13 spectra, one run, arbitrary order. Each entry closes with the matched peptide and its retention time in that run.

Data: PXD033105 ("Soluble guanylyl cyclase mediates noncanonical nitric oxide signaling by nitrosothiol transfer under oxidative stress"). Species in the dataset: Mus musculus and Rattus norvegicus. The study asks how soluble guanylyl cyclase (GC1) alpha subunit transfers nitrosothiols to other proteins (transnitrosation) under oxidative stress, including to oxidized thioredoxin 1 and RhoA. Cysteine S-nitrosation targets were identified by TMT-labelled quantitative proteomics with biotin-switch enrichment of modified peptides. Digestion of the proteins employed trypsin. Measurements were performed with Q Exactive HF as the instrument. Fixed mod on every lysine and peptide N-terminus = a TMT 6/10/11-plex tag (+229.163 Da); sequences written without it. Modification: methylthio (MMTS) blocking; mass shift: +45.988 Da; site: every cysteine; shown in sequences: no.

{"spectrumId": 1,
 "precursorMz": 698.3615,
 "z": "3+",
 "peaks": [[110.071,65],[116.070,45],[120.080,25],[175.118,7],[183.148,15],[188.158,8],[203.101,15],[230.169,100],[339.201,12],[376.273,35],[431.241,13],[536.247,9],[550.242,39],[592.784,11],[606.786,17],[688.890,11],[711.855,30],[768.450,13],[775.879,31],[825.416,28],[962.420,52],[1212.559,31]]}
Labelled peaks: y1 at 116.070, y2 at 203.101, b2 at 431.241, b7 at 962.420, b8++ at 550.242, b9 at 1212.559, b9++ at 606.786, b11++ at 711.855, b12++ at 775.879, b13++ at 825.416, int. PLQ at 339.201, imm. H at 110.071, tag ion at 230.169
Call: NSASEEDHLPLQVLQSP (99%)
Retention time: 162.3 min

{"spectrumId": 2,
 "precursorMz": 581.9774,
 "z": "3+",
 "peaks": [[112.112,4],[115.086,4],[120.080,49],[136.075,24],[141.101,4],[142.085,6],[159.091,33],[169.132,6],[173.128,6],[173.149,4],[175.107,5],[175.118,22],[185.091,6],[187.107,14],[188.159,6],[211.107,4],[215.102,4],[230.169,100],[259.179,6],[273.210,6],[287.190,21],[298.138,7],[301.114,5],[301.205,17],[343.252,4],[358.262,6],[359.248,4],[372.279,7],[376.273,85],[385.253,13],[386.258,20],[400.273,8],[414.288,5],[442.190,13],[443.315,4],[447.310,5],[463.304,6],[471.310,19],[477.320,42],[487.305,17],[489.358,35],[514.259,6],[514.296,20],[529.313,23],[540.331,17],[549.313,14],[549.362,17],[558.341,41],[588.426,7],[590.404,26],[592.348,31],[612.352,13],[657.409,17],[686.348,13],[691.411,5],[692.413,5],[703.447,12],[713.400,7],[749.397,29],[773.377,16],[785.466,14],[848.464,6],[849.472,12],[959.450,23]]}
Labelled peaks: y1 at 175.118, y3 at 385.253, y4 at 514.296, y6 at 686.348, y7 at 773.377, y8 at 959.450, b1 at 287.190, b2 at 400.273, b3 at 471.310, b4 at 558.341, b5 at 657.409, b6 at 785.466, b4-H2O at 540.331, a2 at 372.279, a3 at 443.315, imm. W at 159.091, tag ion at 230.169
Call: GLASVQWSGDEPLR (99%)
Retention time: 154.8 min

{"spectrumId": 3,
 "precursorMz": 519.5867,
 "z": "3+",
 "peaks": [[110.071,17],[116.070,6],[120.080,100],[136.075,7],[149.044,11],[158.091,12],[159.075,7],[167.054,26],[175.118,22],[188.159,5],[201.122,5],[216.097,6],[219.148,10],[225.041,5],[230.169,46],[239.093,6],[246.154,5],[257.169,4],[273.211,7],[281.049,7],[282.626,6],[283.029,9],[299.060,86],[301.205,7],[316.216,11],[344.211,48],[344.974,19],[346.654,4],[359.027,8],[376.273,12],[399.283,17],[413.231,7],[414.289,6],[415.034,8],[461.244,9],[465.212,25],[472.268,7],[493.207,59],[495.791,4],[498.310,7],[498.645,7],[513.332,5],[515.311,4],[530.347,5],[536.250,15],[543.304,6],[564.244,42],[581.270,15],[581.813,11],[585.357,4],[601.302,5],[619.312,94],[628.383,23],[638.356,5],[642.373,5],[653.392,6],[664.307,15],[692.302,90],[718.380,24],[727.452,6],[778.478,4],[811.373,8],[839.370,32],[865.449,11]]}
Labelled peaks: y1 at 175.118, y2 at 246.154, y4 at 461.244, y6 at 619.312, y7 at 718.380, y8 at 865.449, b1 at 344.211, b2 at 493.207, b3 at 564.244, b4 at 692.302, b5 at 839.370, y1-NH3 at 158.091, y6-H2O at 601.302, a1 at 316.216, a2 at 465.212, a3 at 536.250, a4 at 664.307, a5 at 811.373, int. TG at 159.075, int. VT at 201.122, int. SQ at 216.097, imm. F at 120.080, tag ion at 230.169
Call: NCAQFVTGSQAR (99%)
Retention time: 127.6 min

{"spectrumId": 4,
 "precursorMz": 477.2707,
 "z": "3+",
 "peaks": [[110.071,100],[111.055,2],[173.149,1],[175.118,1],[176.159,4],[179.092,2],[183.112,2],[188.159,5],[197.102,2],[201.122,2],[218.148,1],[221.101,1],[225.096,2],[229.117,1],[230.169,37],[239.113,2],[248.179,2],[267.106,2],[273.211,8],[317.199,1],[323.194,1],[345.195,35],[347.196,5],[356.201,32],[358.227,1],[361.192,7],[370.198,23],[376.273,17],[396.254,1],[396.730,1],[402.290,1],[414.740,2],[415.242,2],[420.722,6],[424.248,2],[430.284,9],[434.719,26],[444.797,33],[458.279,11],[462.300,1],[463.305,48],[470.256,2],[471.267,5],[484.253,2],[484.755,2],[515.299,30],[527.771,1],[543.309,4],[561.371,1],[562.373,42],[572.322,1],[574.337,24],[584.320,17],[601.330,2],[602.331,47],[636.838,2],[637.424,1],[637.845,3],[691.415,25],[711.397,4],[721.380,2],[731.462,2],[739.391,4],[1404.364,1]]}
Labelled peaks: y1 at 376.273, y2 at 463.305, y3 at 562.373, y4 at 691.415, y5++ at 414.740, y8++ at 543.309, b1 at 345.195, b2 at 458.279, b3 at 515.299, b4 at 602.331, b5 at 739.391, b5++ at 370.198, b6++ at 434.719, b7++ at 484.253, b8++ at 527.771, b4-H2O at 584.320, b5-H2O at 721.380, b5-H2O++ at 361.192, a1 at 317.199, a2 at 430.284, a4 at 574.337, a5 at 711.397, precursor-H2O+++ at 471.267, int. SH-CO at 197.102, int. EV-CO at 201.122, int. SH at 225.096, int. EV at 229.117, int. HE-CO at 239.113, int. HE at 267.106, imm. H at 110.071, tag ion at 230.169, y5++ isotope at 415.242
Call: DLGSHEVSK (99%)
Retention time: 72.9 min

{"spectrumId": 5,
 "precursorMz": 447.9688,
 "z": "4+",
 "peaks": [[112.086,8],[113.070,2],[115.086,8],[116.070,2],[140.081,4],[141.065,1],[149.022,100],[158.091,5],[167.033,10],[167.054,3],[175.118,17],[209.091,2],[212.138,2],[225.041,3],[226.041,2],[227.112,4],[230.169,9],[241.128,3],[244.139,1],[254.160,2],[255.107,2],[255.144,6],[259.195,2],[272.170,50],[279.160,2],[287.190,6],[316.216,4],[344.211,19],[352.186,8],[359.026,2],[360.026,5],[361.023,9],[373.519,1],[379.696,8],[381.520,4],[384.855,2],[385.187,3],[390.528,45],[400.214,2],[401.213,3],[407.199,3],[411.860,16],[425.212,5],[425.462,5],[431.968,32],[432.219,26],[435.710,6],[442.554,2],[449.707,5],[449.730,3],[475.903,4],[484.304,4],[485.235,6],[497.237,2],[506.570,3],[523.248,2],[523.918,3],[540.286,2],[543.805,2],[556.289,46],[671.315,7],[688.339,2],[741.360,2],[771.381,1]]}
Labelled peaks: y1 at 175.118, y2 at 272.170, y3 at 401.213, y4++ at 279.160, y7++ at 379.696, y10+++ at 373.519, y11+++ at 411.860, b1 at 287.190, b2 at 344.211, b4 at 556.289, b5 at 671.315, b13+++ at 506.570, y1-NH3 at 158.091, y2-H2O at 254.160, y2-NH3 at 255.144, y4-NH3 at 540.286, y7-NH3 at 741.360, a1 at 259.195, a2 at 316.216, precursor-CH4SO++++ at 431.968, imm. R-NH3 at 112.086, tag ion at 230.169, precursor-CH4SO++++ isotope at 432.219
Call: GGPDDRGM[+15.9949]GGSREPR (99%)
Retention time: 23.6 min

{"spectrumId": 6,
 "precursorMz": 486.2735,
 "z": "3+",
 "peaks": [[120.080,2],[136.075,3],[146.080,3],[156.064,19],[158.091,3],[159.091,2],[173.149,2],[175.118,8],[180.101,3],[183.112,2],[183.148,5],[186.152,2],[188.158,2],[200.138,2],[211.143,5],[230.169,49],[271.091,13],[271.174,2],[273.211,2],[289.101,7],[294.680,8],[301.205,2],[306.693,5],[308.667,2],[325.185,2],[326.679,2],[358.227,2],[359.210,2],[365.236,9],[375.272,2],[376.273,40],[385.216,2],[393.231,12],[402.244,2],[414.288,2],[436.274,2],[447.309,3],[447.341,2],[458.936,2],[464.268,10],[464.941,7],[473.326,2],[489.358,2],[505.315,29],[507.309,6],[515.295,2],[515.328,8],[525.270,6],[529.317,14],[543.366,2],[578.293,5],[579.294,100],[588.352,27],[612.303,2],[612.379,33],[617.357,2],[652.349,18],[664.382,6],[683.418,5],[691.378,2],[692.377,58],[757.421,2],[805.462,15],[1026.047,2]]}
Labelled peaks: y1 at 376.273, y2 at 505.315, y3 at 652.349, y3++ at 326.679, b1 at 393.231, b2 at 464.268, b3 at 579.294, b4 at 692.377, b5 at 805.462, y3-CH4SO at 588.352, y3-CH4SO++ at 294.680, a1 at 365.236, a2 at 436.274, a4 at 664.382, precursor-CH4SO+++ at 464.941, imm. Y at 136.075, tag ion at 230.169
Call: YADLLM[+15.9949]EK (99%)
Retention time: 149.5 min

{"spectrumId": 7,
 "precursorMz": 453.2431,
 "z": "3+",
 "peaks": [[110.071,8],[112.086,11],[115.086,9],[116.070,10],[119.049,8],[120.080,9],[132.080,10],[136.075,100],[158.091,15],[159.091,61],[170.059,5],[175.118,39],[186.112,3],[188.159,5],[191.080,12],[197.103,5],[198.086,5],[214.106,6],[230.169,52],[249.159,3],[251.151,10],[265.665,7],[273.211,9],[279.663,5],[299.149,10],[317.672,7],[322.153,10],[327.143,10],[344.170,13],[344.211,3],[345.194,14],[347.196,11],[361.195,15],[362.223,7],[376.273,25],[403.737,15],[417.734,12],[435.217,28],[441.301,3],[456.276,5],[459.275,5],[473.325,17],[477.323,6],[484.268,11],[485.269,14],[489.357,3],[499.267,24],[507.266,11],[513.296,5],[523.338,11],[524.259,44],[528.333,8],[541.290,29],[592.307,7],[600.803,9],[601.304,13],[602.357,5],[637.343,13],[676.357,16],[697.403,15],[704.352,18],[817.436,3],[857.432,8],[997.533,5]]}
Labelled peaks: y1 at 175.118, y2 at 361.195, y3 at 524.259, y4 at 637.343, y6 at 857.432, y7++ at 507.266, b1 at 345.194, b2++ at 251.151, b3++ at 279.663, b5++ at 417.734, b6 at 997.533, b6++ at 499.267, b7++ at 592.307, y1-NH3 at 158.091, y2-NH3 at 344.170, b2-NH3 at 484.268, b3-NH3 at 541.290, b4-NH3 at 704.352, b5-NH3 at 817.436, imm. R-NH3 at 112.086, imm. Y at 136.075, imm. W at 159.091, tag ion at 230.169
Call: DRGYIYWR (99%)
Retention time: 105.3 min

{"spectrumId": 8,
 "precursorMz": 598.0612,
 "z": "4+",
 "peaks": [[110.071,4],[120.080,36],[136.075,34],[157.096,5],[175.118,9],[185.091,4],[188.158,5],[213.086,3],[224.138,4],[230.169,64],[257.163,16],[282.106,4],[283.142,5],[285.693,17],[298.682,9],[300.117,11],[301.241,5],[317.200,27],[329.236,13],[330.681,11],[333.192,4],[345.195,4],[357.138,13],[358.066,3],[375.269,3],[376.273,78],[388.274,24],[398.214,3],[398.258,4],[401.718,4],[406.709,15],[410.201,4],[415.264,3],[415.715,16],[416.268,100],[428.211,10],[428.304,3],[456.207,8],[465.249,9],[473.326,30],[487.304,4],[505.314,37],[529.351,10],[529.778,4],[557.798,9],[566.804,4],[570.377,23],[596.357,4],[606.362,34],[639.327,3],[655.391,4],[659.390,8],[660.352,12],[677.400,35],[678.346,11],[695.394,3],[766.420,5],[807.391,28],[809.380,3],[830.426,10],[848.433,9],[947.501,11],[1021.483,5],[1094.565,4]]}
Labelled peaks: y1 at 376.273, y2 at 505.314, y3 at 606.362, y4 at 677.400, y9++ at 566.804, b1 at 317.200, b2 at 416.268, b4 at 660.352, b6 at 848.433, b7 at 947.501, b8 at 1094.565, y2-H2O at 487.304, y4-H2O at 659.390, y9-H2O++ at 557.798, y10-H2O++ at 639.327, b2-H2O at 398.258, b4-CH4SO at 596.357, b6-H2O at 830.426, a2 at 388.274, int. GV at 157.096, int. PS at 185.091, int. PSD-H2O at 282.106, int. PSD at 300.117, int. PSDG at 357.138, int. PSDGV at 456.207, imm. F at 120.080, imm. Y at 136.075, tag ion at 230.169
Call: SVPM[+15.9949]STVFYPSDGVATEK (99%)
Retention time: 154.4 min

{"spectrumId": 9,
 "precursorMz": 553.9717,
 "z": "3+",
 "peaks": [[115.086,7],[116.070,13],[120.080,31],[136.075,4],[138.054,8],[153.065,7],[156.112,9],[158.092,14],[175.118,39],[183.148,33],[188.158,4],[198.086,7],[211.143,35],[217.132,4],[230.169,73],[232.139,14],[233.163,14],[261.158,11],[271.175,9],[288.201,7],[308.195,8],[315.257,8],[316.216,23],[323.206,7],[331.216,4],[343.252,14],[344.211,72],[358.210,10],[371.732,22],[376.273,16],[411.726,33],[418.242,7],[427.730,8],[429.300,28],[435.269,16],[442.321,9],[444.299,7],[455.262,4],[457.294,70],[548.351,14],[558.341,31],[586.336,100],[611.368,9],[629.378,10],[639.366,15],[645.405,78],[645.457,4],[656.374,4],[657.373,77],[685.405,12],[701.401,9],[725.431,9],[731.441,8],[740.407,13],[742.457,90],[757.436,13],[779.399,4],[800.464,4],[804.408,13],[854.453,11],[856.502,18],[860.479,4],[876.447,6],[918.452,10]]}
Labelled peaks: y1 at 175.118, y2 at 288.201, y3 at 435.269, y4 at 548.351, y5 at 645.405, y5++ at 323.206, y6 at 742.457, y6++ at 371.732, y7 at 856.502, b1 at 344.211, b2 at 457.294, b3 at 586.336, b4 at 657.373, b5 at 804.408, b6 at 918.452, y1-NH3 at 158.092, y2-NH3 at 271.175, y3-NH3 at 418.242, y6-NH3 at 725.431, b4-H2O at 639.366, b5-CH4SO at 740.407, b6-CH4SO at 854.453, a1 at 316.216, a2 at 429.300, a3 at 558.341, a4 at 629.378, int. PL-CO at 183.148, int. PL at 211.143, int. LF-CO at 233.163, int. LF at 261.158, int. PPL at 308.195, int. PLF at 358.210, int. PPLF at 455.262, imm. F at 120.080, tag ion at 230.169
Call: NLEAM[+15.9949]NPPLFLR (99%)
Retention time: 160.6 min

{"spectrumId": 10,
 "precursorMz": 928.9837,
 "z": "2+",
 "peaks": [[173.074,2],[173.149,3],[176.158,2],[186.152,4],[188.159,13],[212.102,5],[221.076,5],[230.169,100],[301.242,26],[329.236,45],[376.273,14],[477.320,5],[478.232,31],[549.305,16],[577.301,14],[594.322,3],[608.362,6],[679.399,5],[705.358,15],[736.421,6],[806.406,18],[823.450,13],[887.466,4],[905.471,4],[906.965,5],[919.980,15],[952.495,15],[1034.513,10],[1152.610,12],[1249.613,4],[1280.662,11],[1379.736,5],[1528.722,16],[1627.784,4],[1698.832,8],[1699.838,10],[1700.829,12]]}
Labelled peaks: y1 at 376.273, y2 at 477.320, y3 at 608.362, y4 at 679.399, y5 at 736.421, y6 at 823.450, y7 at 952.495, y9 at 1152.610, y10 at 1280.662, y11 at 1379.736, y12 at 1528.722, b1 at 329.236, b2 at 478.232, b3 at 577.301, b4 at 705.358, b5 at 806.406, b6 at 905.471, b7 at 1034.513, b10 at 1249.613, b6-H2O at 887.466, a1 at 301.242, a3 at 549.305, precursor-H2O++ at 919.980, tag ion at 230.169
Call: VCVQTVESGAMTK (99%)
Retention time: 150.3 min

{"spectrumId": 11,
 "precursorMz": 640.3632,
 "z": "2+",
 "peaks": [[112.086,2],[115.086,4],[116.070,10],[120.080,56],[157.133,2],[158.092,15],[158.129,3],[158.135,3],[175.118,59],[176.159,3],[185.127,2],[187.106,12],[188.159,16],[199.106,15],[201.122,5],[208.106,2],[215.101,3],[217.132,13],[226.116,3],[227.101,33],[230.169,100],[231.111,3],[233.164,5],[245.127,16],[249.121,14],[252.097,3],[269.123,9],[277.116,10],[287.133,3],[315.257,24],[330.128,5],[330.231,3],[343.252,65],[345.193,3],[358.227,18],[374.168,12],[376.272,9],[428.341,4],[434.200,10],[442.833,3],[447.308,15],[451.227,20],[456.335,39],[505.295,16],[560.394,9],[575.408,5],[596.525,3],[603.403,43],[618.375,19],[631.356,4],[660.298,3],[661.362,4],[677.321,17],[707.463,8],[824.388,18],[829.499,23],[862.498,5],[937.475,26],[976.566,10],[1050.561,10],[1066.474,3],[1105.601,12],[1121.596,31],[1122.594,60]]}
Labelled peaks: y1 at 175.118, y3 at 451.227, y5 at 677.321, y6 at 824.388, y7 at 937.475, b1 at 343.252, b2 at 456.335, b3 at 603.403, b5 at 829.499, b6 at 976.566, b7 at 1105.601, y1-NH3 at 158.092, y2-NH3 at 287.133, y3-NH3 at 434.200, y5-NH3 at 660.298, a1 at 315.257, a2 at 428.341, a3 at 575.408, precursor-H2O++ at 631.356, int. PE-CO at 199.106, int. FP-CO at 217.132, int. PE at 227.101, int. FP at 245.127, int. EF-CO at 249.121, int. EF at 277.116, int. FPE at 374.168, imm. R-NH3 at 112.086, imm. F at 120.080, tag ion at 230.169
Call: LIFPEFER (99%)
Retention time: 167.8 min

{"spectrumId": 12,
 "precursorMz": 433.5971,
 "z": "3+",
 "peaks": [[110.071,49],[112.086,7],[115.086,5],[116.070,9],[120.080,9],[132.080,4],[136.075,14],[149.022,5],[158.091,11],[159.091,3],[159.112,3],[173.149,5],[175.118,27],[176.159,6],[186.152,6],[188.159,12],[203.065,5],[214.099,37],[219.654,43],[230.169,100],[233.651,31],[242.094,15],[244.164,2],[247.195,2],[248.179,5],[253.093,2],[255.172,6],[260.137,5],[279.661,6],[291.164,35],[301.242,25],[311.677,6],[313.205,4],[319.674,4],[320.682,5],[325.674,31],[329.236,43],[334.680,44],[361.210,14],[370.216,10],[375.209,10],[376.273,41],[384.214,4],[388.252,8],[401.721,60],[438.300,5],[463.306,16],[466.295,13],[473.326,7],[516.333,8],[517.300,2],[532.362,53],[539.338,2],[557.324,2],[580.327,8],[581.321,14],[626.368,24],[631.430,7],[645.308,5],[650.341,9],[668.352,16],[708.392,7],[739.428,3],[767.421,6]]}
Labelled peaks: y1 at 376.273, y3 at 532.362, y4 at 631.430, b1 at 329.236, b2 at 466.295, b2++ at 233.651, b3 at 581.321, b3++ at 291.164, b4 at 668.352, b4++ at 334.680, b5 at 767.421, b5++ at 384.214, b4-H2O at 650.341, b4-H2O++ at 325.674, b5-H2O++ at 375.209, a1 at 301.242, a2 at 438.300, a5 at 739.428, int. DS at 203.065, int. HD at 253.093, imm. H at 110.071, tag ion at 230.169
Call: VHDSVVGK (99%)
Retention time: 68.8 min

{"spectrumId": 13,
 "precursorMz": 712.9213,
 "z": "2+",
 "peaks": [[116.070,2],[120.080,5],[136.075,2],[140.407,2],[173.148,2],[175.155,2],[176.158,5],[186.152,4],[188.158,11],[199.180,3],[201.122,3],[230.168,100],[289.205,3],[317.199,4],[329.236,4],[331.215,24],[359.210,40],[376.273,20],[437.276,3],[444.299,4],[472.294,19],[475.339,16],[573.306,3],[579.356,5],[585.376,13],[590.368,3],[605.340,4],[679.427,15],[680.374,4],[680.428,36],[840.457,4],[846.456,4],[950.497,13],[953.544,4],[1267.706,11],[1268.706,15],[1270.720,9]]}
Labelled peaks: y1 at 376.273, y2 at 475.339, y3 at 590.368, y5 at 840.457, y6 at 953.544, b1 at 359.210, b2 at 472.294, b3 at 585.376, b6 at 950.497, a1 at 331.215, a2 at 444.299, imm. Y at 136.075, tag ion at 230.168
Call: EIISYDVK (99%)
Retention time: 138.3 min